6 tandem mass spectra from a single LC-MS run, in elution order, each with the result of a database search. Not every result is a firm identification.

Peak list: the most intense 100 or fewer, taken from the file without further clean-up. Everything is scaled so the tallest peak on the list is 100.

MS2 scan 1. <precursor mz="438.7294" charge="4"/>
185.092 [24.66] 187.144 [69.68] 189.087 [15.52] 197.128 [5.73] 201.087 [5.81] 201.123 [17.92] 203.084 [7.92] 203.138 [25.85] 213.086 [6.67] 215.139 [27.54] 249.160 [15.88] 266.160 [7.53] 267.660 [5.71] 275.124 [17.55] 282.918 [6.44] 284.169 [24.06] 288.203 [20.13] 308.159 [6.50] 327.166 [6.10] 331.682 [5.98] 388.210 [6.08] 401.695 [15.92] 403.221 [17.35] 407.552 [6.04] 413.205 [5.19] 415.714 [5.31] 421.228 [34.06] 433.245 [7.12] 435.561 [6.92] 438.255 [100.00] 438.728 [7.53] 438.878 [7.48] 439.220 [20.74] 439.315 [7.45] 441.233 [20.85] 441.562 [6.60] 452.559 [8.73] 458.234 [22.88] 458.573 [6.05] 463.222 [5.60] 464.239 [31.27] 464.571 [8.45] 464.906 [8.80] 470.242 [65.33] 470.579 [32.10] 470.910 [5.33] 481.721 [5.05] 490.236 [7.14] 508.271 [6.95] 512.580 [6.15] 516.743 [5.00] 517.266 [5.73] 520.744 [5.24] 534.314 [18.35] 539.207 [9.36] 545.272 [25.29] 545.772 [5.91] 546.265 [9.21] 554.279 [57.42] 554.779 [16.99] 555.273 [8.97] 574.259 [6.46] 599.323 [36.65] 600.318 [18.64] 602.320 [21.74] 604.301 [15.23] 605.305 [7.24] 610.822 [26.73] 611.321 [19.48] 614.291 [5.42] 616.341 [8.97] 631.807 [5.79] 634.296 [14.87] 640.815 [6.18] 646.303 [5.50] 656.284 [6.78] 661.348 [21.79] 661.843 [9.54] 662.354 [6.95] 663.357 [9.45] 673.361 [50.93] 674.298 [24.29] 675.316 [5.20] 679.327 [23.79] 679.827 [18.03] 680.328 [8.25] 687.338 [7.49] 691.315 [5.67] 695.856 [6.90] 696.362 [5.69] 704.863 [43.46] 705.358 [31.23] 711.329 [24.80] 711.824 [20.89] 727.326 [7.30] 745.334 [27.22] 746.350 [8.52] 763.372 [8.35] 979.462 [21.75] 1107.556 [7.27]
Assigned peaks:
y2+: 284.169
y3+: 421.228
y4+: 534.314
y4++: 267.660
y5+: 663.357
y8+: 979.462
y8++: 490.236
y9+: 1107.556
y9++: 554.279
y10++: 610.822
y10+++: 407.552
y11++: 661.348
y11+++: 441.233
y12++: 704.863
y12+++: 470.242
b10++: 545.272
y2-H2O+: 266.160
y3-H2O+: 403.221
y8-NH3++: 481.721
y10-NH3++: 602.320
y12-H2O++: 695.856
b2-H2O+: 213.086
b4-H2O+: 413.205
prec++++: 438.728
IHH internal: 388.210
y12+++ isotope: 470.579
y12+++ 2nd isotope: 470.910
b10++ isotope: 545.772
y9++ isotope: 554.779
y10++ isotope: 611.321
y11++ isotope: 661.843
y12-H2O++ isotope: 696.362
y12++ isotope: 705.358
Possible identities:
1. ETLSTIKDNSEIHHK - 99%

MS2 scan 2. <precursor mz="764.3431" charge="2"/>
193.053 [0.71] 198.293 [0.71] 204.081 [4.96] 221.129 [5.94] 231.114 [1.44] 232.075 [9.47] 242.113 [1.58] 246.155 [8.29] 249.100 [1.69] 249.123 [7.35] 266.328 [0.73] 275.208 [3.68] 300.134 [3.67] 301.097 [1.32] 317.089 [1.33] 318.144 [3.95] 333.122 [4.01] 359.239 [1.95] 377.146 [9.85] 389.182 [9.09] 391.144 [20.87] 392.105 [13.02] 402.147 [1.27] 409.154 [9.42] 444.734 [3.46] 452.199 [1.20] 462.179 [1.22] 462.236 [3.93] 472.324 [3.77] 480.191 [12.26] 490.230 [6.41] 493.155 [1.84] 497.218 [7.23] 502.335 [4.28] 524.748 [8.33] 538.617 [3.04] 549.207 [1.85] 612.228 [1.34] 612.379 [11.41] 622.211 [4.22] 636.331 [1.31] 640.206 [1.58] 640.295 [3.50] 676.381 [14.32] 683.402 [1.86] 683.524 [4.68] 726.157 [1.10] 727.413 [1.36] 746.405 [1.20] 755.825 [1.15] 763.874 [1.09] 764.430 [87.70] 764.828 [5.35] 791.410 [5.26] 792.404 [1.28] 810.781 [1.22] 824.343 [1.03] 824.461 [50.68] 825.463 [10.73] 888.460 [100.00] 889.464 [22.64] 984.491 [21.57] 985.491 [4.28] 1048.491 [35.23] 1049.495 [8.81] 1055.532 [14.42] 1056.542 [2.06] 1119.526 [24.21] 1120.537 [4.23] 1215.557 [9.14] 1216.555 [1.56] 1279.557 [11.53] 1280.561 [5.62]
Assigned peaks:
y2+: 246.155
y3+: 359.239
y4+: 472.324
y6+: 676.381
y7+: 791.410
y8+: 888.460
y8++: 444.734
y9+: 1048.491
y9++: 524.748
y10+: 1119.526
y11+: 1279.557
b2+: 249.123
b3+: 409.154
b4+: 480.191
y6-CH4SO+: 612.379
y7-CH4SO+: 727.413
y8-CH4SO+: 824.461
y9-CH4SO+: 984.491
y10-CH4SO+: 1055.532
y11-CH4SO+: 1215.557
b2-H2O+: 231.114
b3-H2O+: 391.144
b4-H2O+: 462.179
b5-H2O+: 622.211
a2+: 221.129
a4+: 452.199
prec-NH3++: 755.825
C(cam)A-CO internal: 204.081
C(cam)A internal: 232.075
TC(cam)A internal: 333.122
C(cam)AC(cam) internal: 392.105
TC(cam)AC(cam) internal: 493.155
y8-CH4SO+ isotope: 825.463
y8+ isotope: 889.464
y9-CH4SO+ isotope: 985.491
y9+ isotope: 1049.495
y10-CH4SO+ isotope: 1056.542
y10+ isotope: 1120.537
y11-CH4SO+ isotope: 1216.555
y11+ isotope: 1280.561
Possible identities:
1. FTC(cam)AC(cam)PDGM(ox)LLAR - 99%

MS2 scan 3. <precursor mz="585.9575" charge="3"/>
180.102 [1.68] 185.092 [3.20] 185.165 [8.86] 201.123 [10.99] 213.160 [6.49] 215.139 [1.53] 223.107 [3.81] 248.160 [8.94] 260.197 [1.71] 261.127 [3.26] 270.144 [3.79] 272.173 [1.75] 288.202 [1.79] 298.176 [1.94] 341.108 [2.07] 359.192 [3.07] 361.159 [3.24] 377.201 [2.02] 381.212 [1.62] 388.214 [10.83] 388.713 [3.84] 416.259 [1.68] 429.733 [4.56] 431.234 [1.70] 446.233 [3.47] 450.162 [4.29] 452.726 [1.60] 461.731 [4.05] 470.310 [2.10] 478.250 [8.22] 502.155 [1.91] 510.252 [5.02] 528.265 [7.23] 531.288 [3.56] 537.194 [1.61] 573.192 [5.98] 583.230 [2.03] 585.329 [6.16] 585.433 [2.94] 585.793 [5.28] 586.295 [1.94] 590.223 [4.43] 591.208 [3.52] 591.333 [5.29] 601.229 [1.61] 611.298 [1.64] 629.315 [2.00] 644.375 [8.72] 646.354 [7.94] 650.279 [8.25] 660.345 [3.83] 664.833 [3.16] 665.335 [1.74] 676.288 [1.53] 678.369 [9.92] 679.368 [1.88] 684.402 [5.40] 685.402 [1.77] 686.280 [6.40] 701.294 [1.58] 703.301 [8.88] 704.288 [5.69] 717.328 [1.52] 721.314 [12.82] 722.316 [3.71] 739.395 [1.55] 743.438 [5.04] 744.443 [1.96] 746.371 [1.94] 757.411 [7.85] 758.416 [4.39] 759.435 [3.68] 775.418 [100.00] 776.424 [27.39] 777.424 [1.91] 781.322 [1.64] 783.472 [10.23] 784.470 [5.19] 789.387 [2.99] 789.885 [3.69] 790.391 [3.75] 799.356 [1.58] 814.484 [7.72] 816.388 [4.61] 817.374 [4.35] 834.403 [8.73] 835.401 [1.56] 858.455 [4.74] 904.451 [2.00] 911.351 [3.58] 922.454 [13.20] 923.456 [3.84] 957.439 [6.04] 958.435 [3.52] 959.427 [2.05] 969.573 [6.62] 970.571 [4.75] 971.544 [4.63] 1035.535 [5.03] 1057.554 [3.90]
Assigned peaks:
y2+: 248.160
y3+: 377.201
y4+: 478.250
y5+: 591.333
y6+: 678.369
y7+: 775.418
y7++: 388.214
y8+: 922.454
y8++: 461.731
y9+: 1035.535
y11++: 611.298
b2+: 201.123
b6+: 650.279
b7+: 721.314
b8+: 834.403
y3-H2O+: 359.192
y3-H2O++: 180.102
y7-H2O+: 757.411
y8-CH4SO+: 858.455
y8-H2O+: 904.451
y8-CH4SO++: 429.733
y8-H2O++: 452.726
y9-CH4SO+: 971.544
b7-H2O+: 703.301
b7-NH3+: 704.288
b8-H2O+: 816.388
b8-NH3+: 817.374
PS internal: 185.092
LT internal: 215.139
LM(ox) internal: 261.127
PSL internal: 298.176
YGND internal: 450.162
PSLTE internal: 528.265
PSLTET internal: 629.315
y7++ isotope: 388.713
y6+ isotope: 679.368
b7+ isotope: 722.316
y7-H2O+ isotope: 758.416
y7+ isotope: 776.424
y7+ 2nd isotope: 777.424
b8+ isotope: 835.401
y8+ isotope: 923.456
Possible identities:
1. ISYGNDALM(ox)PSLTETK - 99%

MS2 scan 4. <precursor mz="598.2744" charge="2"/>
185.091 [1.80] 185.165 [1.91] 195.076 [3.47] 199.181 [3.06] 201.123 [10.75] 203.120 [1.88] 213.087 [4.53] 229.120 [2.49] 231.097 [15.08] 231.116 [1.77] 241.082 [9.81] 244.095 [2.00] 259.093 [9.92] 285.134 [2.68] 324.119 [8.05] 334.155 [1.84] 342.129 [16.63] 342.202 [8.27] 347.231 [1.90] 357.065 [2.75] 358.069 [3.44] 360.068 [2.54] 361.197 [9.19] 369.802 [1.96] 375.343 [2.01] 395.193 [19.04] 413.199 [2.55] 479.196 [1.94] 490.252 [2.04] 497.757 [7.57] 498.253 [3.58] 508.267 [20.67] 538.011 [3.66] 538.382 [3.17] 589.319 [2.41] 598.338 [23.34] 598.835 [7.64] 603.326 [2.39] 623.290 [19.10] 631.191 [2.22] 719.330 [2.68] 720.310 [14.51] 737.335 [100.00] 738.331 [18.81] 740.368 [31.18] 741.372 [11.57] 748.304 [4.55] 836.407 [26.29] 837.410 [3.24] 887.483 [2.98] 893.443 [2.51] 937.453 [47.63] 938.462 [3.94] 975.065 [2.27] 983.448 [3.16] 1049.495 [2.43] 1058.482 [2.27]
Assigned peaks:
y2+: 361.197
y3+: 508.267
y4+: 623.290
y5+: 737.335
y6+: 836.407
y7+: 937.453
b2+: 259.093
y5-H2O+: 719.330
y5-NH3+: 720.310
b2-H2O+: 241.082
b3-H2O+: 342.129
a2+: 231.097
TV internal: 201.123
FW internal: 334.155
y6+ isotope: 837.410
y7+ isotope: 938.462
Possible identities:
1. EETVNDFWR - 70%
2. Q(deam)ETVNDFWR - 20%

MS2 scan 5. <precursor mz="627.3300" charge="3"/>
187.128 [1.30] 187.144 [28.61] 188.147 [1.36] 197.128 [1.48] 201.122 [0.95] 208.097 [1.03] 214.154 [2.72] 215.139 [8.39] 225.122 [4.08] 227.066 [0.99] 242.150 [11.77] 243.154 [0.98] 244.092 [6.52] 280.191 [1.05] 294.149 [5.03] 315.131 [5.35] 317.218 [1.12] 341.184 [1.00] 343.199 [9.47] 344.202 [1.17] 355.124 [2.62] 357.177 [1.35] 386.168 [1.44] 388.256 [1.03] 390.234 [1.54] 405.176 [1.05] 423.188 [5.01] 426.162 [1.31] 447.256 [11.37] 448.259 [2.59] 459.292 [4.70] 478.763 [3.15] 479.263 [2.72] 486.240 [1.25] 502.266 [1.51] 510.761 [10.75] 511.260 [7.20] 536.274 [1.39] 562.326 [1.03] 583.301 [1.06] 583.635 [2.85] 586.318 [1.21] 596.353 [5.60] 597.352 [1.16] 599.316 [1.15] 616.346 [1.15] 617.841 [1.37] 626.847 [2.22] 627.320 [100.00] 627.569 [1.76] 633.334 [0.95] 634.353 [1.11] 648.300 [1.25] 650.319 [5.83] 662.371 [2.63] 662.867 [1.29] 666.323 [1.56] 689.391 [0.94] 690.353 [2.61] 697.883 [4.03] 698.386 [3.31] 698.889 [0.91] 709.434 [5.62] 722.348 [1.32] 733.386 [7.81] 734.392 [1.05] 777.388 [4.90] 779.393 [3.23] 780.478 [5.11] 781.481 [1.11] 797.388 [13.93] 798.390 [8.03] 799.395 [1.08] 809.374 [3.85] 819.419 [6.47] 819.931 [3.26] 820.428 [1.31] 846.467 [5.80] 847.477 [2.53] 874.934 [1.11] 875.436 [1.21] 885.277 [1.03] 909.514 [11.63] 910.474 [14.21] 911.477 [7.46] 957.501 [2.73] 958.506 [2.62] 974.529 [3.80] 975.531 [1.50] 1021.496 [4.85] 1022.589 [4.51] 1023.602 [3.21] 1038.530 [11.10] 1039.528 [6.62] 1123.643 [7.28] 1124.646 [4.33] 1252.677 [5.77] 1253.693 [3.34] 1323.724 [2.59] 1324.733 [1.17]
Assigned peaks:
y3+: 317.218
y4+: 388.256
y5+: 459.292
y6+: 596.353
y7+: 709.434
y8+: 780.478
y9+: 909.514
y10+: 1022.589
y11+: 1123.643
y11++: 562.326
y12+: 1252.677
y13+: 1323.724
y13++: 662.371
y14++: 697.883
y16++: 819.931
b2+: 242.150
b3+: 357.177
y12-H2O++: 617.841
y17-H2O++: 874.934
b2-NH3+: 225.122
a2+: 214.154
b2+ isotope: 243.154
y6+ isotope: 597.352
y13++ isotope: 662.867
y14++ isotope: 698.386
y14++ 2nd isotope: 698.889
y8+ isotope: 781.481
y16++ isotope: 820.428
y17-H2O++ isotope: 875.436
y10+ isotope: 1023.602
y11+ isotope: 1124.646
y13+ isotope: 1324.733
Possible identities:
1. LQDQ(deam)AAETIEALHAAGLK - 70%
2. LQDQAAETIEALHAAGLK selected as M+1 - 30%

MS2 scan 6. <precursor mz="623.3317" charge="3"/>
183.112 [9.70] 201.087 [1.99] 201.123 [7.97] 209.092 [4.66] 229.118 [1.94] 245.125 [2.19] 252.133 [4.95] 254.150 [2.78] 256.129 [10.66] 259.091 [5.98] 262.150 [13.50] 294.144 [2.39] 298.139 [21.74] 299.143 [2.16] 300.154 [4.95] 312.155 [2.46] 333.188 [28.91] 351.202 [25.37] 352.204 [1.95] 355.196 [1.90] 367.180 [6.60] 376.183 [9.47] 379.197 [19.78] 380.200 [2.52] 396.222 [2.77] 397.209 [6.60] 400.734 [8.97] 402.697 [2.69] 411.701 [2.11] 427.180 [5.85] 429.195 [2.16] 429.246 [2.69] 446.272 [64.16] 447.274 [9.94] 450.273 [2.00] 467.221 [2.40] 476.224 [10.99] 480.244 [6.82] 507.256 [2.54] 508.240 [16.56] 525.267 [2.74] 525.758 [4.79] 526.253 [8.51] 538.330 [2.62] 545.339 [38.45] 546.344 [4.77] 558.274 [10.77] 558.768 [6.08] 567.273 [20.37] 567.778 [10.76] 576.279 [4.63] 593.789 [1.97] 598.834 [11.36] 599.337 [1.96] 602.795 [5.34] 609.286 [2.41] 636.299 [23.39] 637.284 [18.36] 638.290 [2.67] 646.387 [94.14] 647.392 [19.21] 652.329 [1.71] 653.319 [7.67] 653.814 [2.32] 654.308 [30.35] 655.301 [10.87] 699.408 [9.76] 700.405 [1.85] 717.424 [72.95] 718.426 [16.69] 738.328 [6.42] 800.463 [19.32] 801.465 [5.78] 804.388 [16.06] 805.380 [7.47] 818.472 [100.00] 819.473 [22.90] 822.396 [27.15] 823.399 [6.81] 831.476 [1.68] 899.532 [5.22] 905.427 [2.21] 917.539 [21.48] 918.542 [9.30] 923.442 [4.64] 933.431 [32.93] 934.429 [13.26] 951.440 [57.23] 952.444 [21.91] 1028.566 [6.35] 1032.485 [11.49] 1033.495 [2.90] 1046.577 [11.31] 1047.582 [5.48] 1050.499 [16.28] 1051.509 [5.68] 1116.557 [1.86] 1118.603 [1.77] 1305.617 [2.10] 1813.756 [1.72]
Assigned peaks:
y2+: 262.150
y3+: 333.188
y4+: 446.272
y5+: 545.339
y6+: 646.387
y7+: 717.424
y8+: 818.472
y9+: 917.539
y10+: 1046.577
b4+: 396.222
b5+: 525.267
b6+: 654.308
b8+: 822.396
b9+: 951.440
b10+: 1050.499
y2-NH3+: 245.125
y4-NH3+: 429.246
y7-H2O+: 699.408
y8-H2O+: 800.463
y8-H2O++: 400.734
y9-H2O+: 899.532
y9-H2O++: 450.273
y10-H2O+: 1028.566
y12-H2O++: 598.834
b2-NH3+: 209.092
b4-NH3+: 379.197
b5-H2O+: 507.256
b5-NH3+: 508.240
b6-H2O+: 636.299
b6-NH3+: 637.284
b8-H2O+: 804.388
b9-H2O+: 933.431
a9+: 923.442
VT-H2O internal: 183.112
AE internal: 201.087
VT internal: 201.123
VE internal: 229.118
EE internal: 259.091
EPA internal: 298.139
AVE internal: 300.154
PAVE internal: 397.209
EEPA internal: 427.180
AVEE internal: 429.195
PAVEE internal: 526.253
EPA internal isotope: 299.143
b4-NH3+ isotope: 380.200
y4+ isotope: 447.274
y5+ isotope: 546.344
y12-H2O++ isotope: 599.337
b6-NH3+ isotope: 638.290
y6+ isotope: 647.392
y7-H2O+ isotope: 700.405
y7+ isotope: 718.426
y8-H2O+ isotope: 801.465
y8+ isotope: 819.473
b8+ isotope: 823.399
y9+ isotope: 918.542
b9-H2O+ isotope: 934.429
b9+ isotope: 952.444
y10+ isotope: 1047.582
b10+ isotope: 1051.509
Possible identities:
1. QPAVEEPAEVTATVLASR - 99%

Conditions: The sample was sourced from Homo sapiens. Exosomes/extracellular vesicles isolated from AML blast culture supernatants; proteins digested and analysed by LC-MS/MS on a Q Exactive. Conditions of this sample: material: exosomes (extracellular vesicles) from AML blasts; clinical group: acute myeloid leukemia; method: LC-MS/MS, Q Exactive. Enzyme used for proteolysis: trypsin. For these spectra the fragmentation method was HCD.